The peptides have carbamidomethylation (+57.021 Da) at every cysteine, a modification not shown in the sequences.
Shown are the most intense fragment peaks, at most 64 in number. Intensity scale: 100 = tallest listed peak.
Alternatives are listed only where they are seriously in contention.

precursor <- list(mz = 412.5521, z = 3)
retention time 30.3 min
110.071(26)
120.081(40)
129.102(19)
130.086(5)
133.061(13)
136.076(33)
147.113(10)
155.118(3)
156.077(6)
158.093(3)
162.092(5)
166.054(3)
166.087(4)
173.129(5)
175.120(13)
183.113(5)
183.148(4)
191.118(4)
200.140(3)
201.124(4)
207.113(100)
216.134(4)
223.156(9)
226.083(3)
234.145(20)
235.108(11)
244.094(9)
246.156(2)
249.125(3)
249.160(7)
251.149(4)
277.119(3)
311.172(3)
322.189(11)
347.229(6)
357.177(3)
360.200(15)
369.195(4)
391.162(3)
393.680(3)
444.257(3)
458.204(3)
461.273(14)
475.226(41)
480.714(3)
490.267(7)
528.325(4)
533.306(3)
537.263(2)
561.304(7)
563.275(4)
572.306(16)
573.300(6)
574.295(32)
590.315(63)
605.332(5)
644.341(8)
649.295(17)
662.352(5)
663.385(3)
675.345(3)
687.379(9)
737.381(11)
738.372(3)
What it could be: {"KVFDATVDNAR": "99%"}
Calculated mass: 1234.6306 Da; Matched intensity: 26%; Cleavages seen: 7 of 10; Protein: Keratin, type I cytoskeletal 18b (krt18b, Q6PHE4); Precursor neutral mass: 1234.634 Da
Interpreted peaks: {"y1": 175.120, "y2": 246.156, "y3": 360.200, "y4": 475.226, "y5": 574.295, "y6": 675.345, "b4": 490.267, "b5": 561.304, "b6": 662.352, "y1-NH3": 158.093, "y4-NH3": 458.204, "b6-H2O": 644.341, "a5": 533.306, "imm(F)": 120.081}

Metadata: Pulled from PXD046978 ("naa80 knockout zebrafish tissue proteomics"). Organism of origin: Danio rerio. Conditions of this sample: material: gut; genotype: wild type. The enzyme used for digestion was trypsin. Instrument and fragmentation method: Orbitrap Exploris 480, HCD.